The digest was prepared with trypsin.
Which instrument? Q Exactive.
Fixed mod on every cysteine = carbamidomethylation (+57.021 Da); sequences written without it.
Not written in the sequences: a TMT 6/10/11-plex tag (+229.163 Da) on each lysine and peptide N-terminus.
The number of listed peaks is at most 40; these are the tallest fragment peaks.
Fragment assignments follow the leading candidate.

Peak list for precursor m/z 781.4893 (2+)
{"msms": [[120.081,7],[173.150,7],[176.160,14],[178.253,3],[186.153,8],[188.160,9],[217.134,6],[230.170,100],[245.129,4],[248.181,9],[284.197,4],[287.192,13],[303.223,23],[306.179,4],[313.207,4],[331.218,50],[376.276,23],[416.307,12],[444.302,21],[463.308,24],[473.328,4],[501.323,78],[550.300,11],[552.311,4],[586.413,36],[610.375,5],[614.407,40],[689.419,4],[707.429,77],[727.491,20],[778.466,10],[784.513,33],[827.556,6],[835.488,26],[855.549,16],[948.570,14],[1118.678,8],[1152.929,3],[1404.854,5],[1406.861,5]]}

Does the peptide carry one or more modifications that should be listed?
No modifications to list.

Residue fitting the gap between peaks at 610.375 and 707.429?
Gap 97.054: proline (P), residue mass 97.053.

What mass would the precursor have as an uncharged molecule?
1560.964 Da, found by subtracting 1.00728 from the m/z and multiplying the difference by 2.

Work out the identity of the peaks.
y1 +K 376.276
y2 +S 463.308
y3 +F 610.375
y4 +P 707.429
y5 +A 778.466
y6 +G 835.488
y7 +I 948.570
y9 +GI 1118.678
b1 +T 331.218
b2 +I 444.302
b3 +G 501.323
b4 +I 614.407
b5 +I 727.491
b6 +G 784.513
b7 +A 855.549
y4-H2O 689.419
a1 303.223
a2 416.307
a3 473.328
a4 586.413
a7 827.556
internal PF-CO 217.134
internal PF 245.129
internal IGI 284.197
imm(F) 120.081
intact tag 230.170

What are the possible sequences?
TIGIIGAPFSK [0.99]

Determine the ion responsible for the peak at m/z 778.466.
That peak, m/z 778.466, is y5: the last 5 residues (APFSK), charge 1+.

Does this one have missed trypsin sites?
None present.